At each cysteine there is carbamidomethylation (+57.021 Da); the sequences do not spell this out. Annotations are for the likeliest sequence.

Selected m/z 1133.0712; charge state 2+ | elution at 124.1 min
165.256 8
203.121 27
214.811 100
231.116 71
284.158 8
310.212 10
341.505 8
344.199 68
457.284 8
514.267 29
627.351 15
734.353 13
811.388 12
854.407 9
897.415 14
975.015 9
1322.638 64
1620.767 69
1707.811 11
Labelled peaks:
| m/z | ion |
|---|---|
| 734.353 | y6 |
| 897.415 | y7 +Y |
| 1322.638 | y12 |
| 1620.767 | y15 +PSN |
| 1707.811 | y16 +S |
| 854.407 | y16^2 |
| 344.199 | b3 +MLV |
| 457.284 | b4 +L |
| 627.351 | b6-H2O |
Possible peptides:
- MLVLTSPSNPTGAVYSEEELK (confidence 90%)
Modifications: none
Molecular formula: C99H161N23O35S
Share of listed intensity explained: 49%
Cleavages seen: 7 of 20
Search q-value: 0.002
Neutral mass: 2264.128 Da
Order not fixed by the main ion series: M1-V3, P7-N9, P10-V14, S16-K21

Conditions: Sample conditions: organism: microbial mat metagenome (Epsilon- and Gammaproteobacteria); material: filamentous microbial biofilm; setting: shallow-water marine gas vent, about 3 m depth; extract: total protein, Laemmli buffer and urea, in-gel trypsin digest; method: label-free nanoLC-MS/MS, C18, Q Exactive HF, data-dependent acquisition. Proteolytic enzyme: trypsin.